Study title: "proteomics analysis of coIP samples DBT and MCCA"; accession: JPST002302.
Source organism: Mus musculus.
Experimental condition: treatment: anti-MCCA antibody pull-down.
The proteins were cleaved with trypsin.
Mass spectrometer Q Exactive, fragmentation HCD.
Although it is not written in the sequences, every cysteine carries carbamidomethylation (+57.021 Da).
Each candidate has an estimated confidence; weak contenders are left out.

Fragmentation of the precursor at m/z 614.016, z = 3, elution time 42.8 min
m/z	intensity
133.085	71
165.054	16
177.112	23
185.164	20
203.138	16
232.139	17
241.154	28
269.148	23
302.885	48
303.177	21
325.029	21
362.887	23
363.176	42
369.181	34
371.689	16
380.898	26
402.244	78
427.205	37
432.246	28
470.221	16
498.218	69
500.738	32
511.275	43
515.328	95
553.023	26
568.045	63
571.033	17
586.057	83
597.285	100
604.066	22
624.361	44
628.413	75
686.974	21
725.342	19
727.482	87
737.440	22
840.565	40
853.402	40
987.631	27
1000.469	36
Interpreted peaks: y2 +GR 232.139, y3 +A 303.177, y4 +V 402.244, y5 +L 515.328, y6 +L 628.413, y7 +V 727.482, y8 +L 840.565, y9 +F 987.631, b2 +(+26)-IE 269.148, b4 +DN 498.218, b5 +V 597.285, b6 +Q 725.342, b7 +Q 853.402, b8 +F 1000.469, a2 241.154, a4 470.221
Rank 1: (+26)-IEDNVQQFLVLLVAGR
Estimated confidence: 0.75
Measured neutral mass: 1839.026 Da